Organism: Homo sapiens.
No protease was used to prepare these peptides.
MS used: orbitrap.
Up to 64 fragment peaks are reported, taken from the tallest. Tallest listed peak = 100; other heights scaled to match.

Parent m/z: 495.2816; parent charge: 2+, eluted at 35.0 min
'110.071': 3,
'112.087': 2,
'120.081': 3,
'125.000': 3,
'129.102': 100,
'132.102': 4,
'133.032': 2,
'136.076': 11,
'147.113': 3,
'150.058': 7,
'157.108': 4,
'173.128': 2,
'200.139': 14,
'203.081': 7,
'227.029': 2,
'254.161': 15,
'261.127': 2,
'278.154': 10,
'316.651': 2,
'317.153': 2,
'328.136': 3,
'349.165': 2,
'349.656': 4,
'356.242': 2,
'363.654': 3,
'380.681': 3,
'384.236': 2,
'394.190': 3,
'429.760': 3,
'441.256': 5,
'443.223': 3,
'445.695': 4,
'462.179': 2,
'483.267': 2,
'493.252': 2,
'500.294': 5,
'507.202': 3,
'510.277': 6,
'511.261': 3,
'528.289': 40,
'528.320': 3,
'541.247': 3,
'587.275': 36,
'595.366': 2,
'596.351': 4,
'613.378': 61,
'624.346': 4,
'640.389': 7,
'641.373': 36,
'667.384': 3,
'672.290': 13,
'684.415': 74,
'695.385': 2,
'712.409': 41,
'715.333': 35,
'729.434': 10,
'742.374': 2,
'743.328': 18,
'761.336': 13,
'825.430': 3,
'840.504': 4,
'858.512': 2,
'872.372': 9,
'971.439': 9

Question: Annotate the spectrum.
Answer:
112.087 → imm(R-NH3)
150.058 → y1
261.127 → y2-NH3
278.154 → y2
356.242 → a3
384.236 → b3
441.256 → b4
500.294 → a5
510.277 → b5-H2O
511.261 → b5-NH3
528.289 → b5
613.378 → a6
624.346 → b6-NH3
641.373 → b6
684.415 → a7
695.385 → b7-NH3
712.409 → b7
840.504 → b8

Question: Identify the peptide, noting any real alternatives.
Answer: RNLGSIAKM
Certainty: 0.98
Competing matches: -